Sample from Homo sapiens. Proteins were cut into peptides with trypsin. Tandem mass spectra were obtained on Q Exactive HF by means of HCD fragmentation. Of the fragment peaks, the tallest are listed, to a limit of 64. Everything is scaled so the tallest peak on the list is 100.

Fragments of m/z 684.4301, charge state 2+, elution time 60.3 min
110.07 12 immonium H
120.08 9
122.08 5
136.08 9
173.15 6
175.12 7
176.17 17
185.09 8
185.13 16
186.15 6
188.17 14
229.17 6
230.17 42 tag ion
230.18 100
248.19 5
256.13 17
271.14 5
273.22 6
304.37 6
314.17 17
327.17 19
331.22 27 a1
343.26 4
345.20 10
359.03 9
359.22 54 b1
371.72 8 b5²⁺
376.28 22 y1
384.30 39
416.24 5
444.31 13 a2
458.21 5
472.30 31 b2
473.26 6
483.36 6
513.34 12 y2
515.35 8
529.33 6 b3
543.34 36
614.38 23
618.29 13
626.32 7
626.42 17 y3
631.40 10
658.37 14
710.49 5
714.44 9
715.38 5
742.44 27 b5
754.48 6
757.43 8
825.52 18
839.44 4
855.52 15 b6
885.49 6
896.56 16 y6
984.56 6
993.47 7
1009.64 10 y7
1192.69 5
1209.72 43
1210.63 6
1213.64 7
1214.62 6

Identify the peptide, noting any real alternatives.
1. [TMT6plex]-ELGRGLHK[TMT6plex] (prob. 98%)

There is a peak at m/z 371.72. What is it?
m/z 371.72 = b5²⁺; the first 5 residues (ELGRG), charge 2+.